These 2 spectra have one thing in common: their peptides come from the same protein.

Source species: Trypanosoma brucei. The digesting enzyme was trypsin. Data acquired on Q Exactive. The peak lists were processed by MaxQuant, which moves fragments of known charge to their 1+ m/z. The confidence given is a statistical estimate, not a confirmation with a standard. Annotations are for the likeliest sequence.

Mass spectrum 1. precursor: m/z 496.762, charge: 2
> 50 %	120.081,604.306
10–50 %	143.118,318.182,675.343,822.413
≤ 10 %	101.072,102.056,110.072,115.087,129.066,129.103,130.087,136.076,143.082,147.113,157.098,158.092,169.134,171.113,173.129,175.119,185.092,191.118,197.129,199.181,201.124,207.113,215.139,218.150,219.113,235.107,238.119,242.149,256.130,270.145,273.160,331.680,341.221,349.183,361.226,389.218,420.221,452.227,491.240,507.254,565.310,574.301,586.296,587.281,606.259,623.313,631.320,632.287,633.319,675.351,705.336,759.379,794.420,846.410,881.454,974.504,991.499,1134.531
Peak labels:
175.119 y1 +R
349.183 y3 +SS
420.221 y4 +A
507.254 y5 +S
604.306 y6 +P
675.343 y7 +A
822.413 y8 +F
171.113 b2 +GI
318.182 b3 +F
389.218 b4 +A
158.092 y1-NH3
586.296 y6-H2O
587.281 y6-NH3
143.118 a2
361.226 a4
157.098 PS-CO internal
185.092 PS internal
191.118 FA-CO internal
219.113 FA internal
238.119 APS-H2O internal
256.130 APS internal
120.081 F immonium
Peptide call: GIFAPSASSR
Probability: 99%
Other candidates: none in contention

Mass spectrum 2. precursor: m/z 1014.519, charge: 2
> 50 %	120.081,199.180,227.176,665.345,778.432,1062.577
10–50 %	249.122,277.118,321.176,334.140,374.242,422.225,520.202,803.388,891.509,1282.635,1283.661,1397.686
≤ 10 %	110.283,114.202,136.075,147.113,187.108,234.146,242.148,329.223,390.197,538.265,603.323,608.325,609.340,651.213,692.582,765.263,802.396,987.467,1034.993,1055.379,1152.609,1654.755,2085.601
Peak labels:
147.113 y1 +K
234.146 y2 +S
321.176 y3 +S
422.225 y4 +T
608.325 y6 +SV
665.345 y7 +G
778.432 y8 +L
891.509 y9 +I
1062.577 y11 +GN
1397.686 y14 +DGY
227.176 b2 +IL
374.242 b3 +F
803.388 b8
199.180 a2
187.108 SV internal
249.122 FE-CO internal
277.118 FE internal
334.140 FEG internal
120.081 F immonium
136.075 Y immonium
Peptide call: ILFEGADGYGNILGSVTSSK
Probability: 99%
Other candidates: none in contention

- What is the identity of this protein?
  Uncharacterized protein (Tb11.01.5780, Q382B8).

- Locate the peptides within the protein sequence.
  GIFAPSASSR (139-148), ILFEGADGYGNILGSVTSSK (233-252).

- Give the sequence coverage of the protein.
  30 of 924 residues covered (3%).